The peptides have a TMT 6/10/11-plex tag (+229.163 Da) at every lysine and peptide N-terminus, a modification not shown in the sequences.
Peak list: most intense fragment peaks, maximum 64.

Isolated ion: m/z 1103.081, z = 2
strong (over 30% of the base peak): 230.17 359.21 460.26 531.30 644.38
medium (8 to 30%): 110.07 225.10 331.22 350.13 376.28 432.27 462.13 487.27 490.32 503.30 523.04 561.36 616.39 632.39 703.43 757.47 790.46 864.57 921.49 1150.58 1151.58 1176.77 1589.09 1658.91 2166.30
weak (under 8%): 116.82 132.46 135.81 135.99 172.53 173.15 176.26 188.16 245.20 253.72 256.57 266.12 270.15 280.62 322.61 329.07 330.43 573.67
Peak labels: 110.07 [immonium H] | 225.10 [internal HS] | 230.17 [cleaved tag] | 266.12 [internal QH] | 331.22 [a1+] | 359.21 [b1+] | 376.28 [y1+] | 432.27 [a2+] | 460.26 [b2+] | 490.32 [y2+] | 503.30 [a3+] | 531.30 [b3+] | 561.36 [y3+] | 616.39 [a4+] | 632.39 [y4+] | 644.38 [b4+] | 703.43 [y5+] | 757.47 [b5+] | 790.46 [y6+] | 1150.58 [b8+] | 1151.58 [b8+ isotope]
Leading candidate: ETALLYDDQHSAAANK (99%)
Elemental formula: C90[13C]8H155N23[15N]2O32
Calculated monoisotopic mass: 2204.1479 Da
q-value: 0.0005
Measured neutral mass: 2204.147 Da

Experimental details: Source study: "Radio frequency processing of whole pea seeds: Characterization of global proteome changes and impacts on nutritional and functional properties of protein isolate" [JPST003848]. The biological source of the sample is Lathyrus oleraceus subsp. oleraceus. Recorded for this sample: material: seed protein isolate. The protein sample was treated with trypsin for digestion. Fragment spectra were generated by HCD and measured on Q Exactive.